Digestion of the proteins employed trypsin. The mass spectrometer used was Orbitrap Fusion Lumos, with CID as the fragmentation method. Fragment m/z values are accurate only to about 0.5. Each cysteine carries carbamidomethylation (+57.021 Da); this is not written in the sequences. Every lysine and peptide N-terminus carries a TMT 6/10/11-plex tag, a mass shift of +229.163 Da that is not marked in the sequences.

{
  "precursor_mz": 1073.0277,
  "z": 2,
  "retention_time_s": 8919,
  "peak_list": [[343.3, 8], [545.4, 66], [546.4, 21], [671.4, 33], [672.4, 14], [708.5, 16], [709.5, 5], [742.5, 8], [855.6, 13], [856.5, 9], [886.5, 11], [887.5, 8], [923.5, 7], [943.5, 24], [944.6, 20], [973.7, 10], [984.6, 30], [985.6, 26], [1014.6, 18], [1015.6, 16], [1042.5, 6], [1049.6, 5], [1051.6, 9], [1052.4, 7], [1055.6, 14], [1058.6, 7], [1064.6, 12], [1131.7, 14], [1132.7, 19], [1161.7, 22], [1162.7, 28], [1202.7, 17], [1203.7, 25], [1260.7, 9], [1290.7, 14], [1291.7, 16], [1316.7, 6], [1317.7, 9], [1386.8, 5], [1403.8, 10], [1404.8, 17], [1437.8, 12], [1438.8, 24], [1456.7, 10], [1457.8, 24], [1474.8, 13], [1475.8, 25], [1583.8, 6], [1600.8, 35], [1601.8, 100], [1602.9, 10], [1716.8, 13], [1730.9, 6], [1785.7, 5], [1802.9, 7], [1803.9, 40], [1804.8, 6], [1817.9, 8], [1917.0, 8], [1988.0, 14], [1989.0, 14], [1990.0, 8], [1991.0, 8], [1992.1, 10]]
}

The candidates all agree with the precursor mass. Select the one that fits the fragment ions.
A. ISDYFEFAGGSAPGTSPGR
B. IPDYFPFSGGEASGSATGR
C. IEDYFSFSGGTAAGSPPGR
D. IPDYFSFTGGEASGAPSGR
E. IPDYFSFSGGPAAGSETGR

A, namely ISDYFEFAGGSAPGTSPGR. b and y ions matched in the spectrum: 20 for A, 2 for B, 6 for C, 3 for D and 2 for E.

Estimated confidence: confident, 99%
Ion assignments:
343.3  b1
545.4  b3
546.4  b3 isotope
671.4  y7
672.4  y7 isotope
708.5  b4
709.5  b4 isotope
742.5  y8
855.6  b5
856.5  b5 isotope
886.5  y10
887.5  y10 isotope
943.5  y11
984.6  b6
1014.6  y12
1131.7  b7
1161.7  y13
1202.7  b8
1290.7  y14
1316.7  b10
1386.8  b11-NH3
1403.8  b11
1437.8  y15
1456.7  b12-H2O
1474.8  b12
1583.8  y16-NH3
1600.8  y16
1785.7  y18-NH3
1802.9  y18